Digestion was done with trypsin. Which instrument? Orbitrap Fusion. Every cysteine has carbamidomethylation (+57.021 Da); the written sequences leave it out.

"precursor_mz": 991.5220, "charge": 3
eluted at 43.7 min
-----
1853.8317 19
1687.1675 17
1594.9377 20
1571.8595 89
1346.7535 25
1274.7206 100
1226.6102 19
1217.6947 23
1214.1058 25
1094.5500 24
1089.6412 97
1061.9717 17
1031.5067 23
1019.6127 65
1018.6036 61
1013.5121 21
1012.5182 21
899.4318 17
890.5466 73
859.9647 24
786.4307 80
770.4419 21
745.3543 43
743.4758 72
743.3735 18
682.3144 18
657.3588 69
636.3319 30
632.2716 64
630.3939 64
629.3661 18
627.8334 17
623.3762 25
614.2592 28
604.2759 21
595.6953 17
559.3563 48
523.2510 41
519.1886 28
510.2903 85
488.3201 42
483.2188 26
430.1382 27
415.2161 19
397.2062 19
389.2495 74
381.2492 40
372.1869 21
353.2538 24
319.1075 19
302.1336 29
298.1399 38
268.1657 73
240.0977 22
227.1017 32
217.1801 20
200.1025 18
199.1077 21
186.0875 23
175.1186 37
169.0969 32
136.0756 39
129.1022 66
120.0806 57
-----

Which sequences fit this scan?
GCTEAILPAVLEFPEAGQAQFLAAVITR
ID confidence: confident

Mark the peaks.
120.0806 (imm. F) | 169.0969 (internal PA) | 175.1186 (y1) | 186.0875 (internal GQ) | 199.1077 (internal PE-CO) | 200.1025 (internal QA) | 227.1017 (internal PE) | 268.1657 (internal PAV) | 298.1399 (internal PEA) | 302.1336 (internal TEA) | 319.1075 (b3) | 381.2492 (internal LPAV) | 389.2495 (y3) | 415.2161 (internal TEAI) | 430.1382 (b4-H2O) | 483.2188 (internal PEAGQ) | 488.3201 (y4) | 510.2903 (internal PAVLE) | 519.1886 (b5) | 559.3563 (y5) | 604.2759 (a6) | 614.2592 (b6-H2O) | 630.3939 (y6) | 632.2716 (b6) | 657.3588 (internal PAVLEF) | 743.4758 (y7) | 745.3543 (b7) | 786.4307 (y15²⁺) | 859.9647 (y16²⁺) | 890.5466 (y8) | 1012.5182 (b10) | 1018.6036 (y9) | 1019.6127 (y9 isotope) | 1089.6412 (y10) | 1217.6947 (y11) | 1274.7206 (y12) | 1571.8595 (y15)

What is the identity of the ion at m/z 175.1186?
The ion observed at m/z 175.1186 is y1. It represents the last residue (R), charge 1+.

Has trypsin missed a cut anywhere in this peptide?
There are none.

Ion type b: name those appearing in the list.
b3, b5, b6, b7 and b10.

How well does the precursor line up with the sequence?
The calculated m/z equals 991.5232; accordingly, the error equals -1.2 ppm.